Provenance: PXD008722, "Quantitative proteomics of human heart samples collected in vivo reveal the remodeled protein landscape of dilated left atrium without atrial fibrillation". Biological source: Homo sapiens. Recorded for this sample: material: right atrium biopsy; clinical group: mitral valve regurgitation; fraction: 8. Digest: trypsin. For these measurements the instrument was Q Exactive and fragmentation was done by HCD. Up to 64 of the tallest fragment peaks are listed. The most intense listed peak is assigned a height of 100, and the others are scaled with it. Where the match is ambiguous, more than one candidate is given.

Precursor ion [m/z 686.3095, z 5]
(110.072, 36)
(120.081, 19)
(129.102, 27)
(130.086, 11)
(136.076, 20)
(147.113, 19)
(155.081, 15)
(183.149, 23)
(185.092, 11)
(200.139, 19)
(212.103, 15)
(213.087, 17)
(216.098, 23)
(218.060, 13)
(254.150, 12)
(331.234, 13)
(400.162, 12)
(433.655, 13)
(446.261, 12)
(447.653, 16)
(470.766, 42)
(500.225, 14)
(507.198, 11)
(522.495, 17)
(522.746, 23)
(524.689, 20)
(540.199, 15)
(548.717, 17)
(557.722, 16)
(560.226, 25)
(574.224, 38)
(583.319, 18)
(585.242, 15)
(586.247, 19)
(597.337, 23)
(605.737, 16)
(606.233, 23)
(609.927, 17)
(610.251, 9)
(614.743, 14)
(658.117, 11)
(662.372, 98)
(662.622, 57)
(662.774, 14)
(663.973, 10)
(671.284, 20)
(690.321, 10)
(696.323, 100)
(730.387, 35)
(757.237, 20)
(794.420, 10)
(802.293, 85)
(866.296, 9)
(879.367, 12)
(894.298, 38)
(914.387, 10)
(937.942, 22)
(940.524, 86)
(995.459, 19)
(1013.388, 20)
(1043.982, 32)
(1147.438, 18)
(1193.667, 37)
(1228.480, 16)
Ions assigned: 147.113 = y1 +K | 331.234 = y3 +AL | 446.261 = y4 +D | 583.319 = y5 +H | 730.387 = y6 +F | 940.524 = y8 +PI | 470.766 = y8++ | 1193.667 = y11 +PGV | 597.337 = y11++ | 937.942 = y16++ | 995.459 = y17++ +D | 663.973 = y17+++ | 1043.982 = y18++ +P | 696.323 = y18+++ | 218.060 = b2 +GC(+57.02) | 540.199 = b5 +GQH | 802.293 = b7 +FD | 1013.388 = b9 +PN | 507.198 = b9++ | 557.722 = b10++ +T | 1228.480 = b11 +N | 614.743 = b11++ | 671.284 = b12++ +L | 129.102 = y1-H2O | 130.086 = y1-NH3 | 548.717 = b10-H2O++ | 605.737 = b11-H2O++ | 606.233 = b11-NH3++ | 662.774 = b12-NH3++ | 155.081 = internal-PG | 185.092 = internal-DP-CO | 212.103 = internal-PN | 213.087 = internal-DP | 216.098 = internal-NT | 254.150 = internal-PGV | 400.162 = internal-HFD | 757.237 = internal-PDSC(+57.02)C(+57.02)H | 110.072 = immonium H | 120.081 = immonium F
Call: GC(+57.02)GQHFDPNTNLPDSC(+57.02)C(+57.02)HHPGVPIFHDALK
Confidence in the match: almost certain, 99%
Modified residues: carbamidomethylation on C2, carbamidomethylation on C16 and carbamidomethylation on C17
Chemical formula: C147H215N45O45S3
Mass error: +0.9 ppm
Share of listed intensity explained: 63%
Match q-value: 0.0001
Protein match: Integrin beta-1-binding protein 2 (ITGB1BP2, Q9UKP3)
Position in protein: 9-38
Precursor neutral mass: 3426.511 Da